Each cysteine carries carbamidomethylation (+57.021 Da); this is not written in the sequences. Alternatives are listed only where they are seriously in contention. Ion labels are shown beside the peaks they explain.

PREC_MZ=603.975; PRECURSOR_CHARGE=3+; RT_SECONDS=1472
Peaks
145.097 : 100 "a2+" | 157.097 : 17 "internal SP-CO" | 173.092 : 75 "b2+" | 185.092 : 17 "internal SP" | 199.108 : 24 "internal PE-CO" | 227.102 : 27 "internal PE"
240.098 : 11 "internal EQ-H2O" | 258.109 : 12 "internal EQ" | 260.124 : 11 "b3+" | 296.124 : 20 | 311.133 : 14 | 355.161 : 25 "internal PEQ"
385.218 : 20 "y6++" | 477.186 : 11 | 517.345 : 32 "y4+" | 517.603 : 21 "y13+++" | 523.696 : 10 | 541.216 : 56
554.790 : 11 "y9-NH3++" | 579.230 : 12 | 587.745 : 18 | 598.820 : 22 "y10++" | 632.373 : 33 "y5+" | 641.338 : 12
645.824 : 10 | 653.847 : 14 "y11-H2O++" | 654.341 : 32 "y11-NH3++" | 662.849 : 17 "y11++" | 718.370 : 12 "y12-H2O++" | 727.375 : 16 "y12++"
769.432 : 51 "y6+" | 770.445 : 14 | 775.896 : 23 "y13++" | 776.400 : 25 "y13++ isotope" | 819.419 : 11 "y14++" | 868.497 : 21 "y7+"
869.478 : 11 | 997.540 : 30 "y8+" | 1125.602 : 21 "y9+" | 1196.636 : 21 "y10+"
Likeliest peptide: TASPEQAQEVHDTLRK
Match probability: 99%
Alternative assignments: -
Formula: C75H124N24O28
Explained intensity: 80%
Backbone bonds with an ion: 11 of 15
Source protein: Triosephosphate isomerase (DPMN_130330, A0A9D4H4Y6)
Organism: Dreissena polymorpha
Neutral mass: 1808.903 Da

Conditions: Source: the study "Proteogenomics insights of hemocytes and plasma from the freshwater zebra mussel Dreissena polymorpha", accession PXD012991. Species sampled: Dreissena polymorpha. Proteins were proteolysed with trypsin. What were the spectra measured on? Q Exactive.